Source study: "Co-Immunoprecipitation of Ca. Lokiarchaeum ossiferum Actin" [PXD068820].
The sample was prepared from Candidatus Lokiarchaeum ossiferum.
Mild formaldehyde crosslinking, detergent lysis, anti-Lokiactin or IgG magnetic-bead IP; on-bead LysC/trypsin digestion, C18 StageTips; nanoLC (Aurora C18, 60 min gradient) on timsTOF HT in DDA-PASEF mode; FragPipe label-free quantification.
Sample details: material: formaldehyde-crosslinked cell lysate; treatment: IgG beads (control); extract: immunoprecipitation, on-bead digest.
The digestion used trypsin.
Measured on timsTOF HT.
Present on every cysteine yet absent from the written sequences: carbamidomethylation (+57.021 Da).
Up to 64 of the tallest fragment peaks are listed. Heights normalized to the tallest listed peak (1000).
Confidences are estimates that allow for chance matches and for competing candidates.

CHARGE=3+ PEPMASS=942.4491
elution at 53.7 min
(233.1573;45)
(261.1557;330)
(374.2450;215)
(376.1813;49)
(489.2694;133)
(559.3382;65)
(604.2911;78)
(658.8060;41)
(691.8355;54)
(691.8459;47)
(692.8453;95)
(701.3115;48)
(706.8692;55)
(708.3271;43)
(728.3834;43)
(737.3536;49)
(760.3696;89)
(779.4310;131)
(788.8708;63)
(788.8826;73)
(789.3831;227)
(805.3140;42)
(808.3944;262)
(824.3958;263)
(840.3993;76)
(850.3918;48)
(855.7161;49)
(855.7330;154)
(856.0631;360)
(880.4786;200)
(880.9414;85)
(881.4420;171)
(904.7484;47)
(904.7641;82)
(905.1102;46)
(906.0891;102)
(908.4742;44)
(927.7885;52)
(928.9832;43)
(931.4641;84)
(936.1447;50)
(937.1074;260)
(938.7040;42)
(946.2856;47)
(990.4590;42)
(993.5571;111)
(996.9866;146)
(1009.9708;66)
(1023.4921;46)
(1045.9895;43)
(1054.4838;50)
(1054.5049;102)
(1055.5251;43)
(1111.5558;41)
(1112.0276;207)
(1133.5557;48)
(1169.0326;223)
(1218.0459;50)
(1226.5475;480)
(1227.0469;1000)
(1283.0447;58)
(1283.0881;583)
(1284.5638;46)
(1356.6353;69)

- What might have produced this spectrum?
  LFIDDNDMTIAGHPSNYLAGYNIDR (99%)

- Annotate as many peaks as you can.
  b2 261.1557, b3 374.2450, b4 489.2694, b5 604.2911, y12^2+ 691.8355, b6-NH3 701.3115, y6 737.3536, y13^2+ 760.3696, y14^2+ 788.8826, y7 808.3944, y15^2+ 824.3958, y23^3+ 855.7330, y23^3+ isotope 856.0631, y16^2+ 880.9414, y16^2+ isotope 881.4420, y24^3+ 904.7484, y17^2+ 931.4641, y18^2+ 996.9866, y19-NH3^2+ 1045.9895, y19^2+ 1054.5049, y21^2+ 1169.0326, y22-NH3^2+ 1218.0459, y22^2+ 1226.5475, y22^2+ isotope 1227.0469, y23^2+ 1283.0881, y24^2+ 1356.6353